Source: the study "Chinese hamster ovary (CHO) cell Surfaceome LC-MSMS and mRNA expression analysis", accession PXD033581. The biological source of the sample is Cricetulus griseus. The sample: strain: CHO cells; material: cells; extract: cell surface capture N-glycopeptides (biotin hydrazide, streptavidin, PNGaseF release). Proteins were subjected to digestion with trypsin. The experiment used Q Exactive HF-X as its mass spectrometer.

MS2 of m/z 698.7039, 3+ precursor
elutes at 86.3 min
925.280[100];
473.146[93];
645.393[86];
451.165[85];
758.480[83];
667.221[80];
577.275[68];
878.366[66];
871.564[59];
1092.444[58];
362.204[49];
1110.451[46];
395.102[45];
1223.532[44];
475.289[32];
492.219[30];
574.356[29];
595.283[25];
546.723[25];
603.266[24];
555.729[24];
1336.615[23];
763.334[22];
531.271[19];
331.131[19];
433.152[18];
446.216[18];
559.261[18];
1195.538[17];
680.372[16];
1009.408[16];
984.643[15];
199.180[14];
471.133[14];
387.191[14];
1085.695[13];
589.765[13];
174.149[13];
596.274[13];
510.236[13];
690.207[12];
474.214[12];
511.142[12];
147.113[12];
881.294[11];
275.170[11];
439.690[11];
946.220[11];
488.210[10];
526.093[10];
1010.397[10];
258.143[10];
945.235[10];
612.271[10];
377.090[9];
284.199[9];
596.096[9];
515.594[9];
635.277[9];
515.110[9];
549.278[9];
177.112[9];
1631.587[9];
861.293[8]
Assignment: N[Deamidated]RSEFQN[Deamidated]MTILIAVISQK (0.95)
Mods: deamidation on N1 and deamidation on N7
Molecular formula: C91H152N24O30S
Matched intensity: 48%
Bonds covered: 14 of 17
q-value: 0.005
Source protein: Signal peptide peptidase-like 2A (Sppl2a, A0A8C2LGG7)
Residues: 129-146
Organism: Cricetulus griseus
Order not shown by the fragments: N1-E4
Identified fragments: 147.113 y1, 258.143 y2-NH3, 275.170 y2, 284.199 IAV internal, 362.204 y3, 439.690 b7(2+), 475.289 y4, 488.210 b4, 546.723 b9-H2O(2+), 555.729 b9(2+), 574.356 y5, 603.266 b10-H2O(2+), 612.271 b10(2+), 635.277 b5, 645.393 y6, 758.480 y7, 763.334 b6, 871.564 y8, 878.366 b7, 984.643 y9, 1009.408 b8, 1085.695 y10, 1092.444 b9-H2O, 1110.451 b9, 1195.538 a10, 1223.532 b10, 1336.615 b11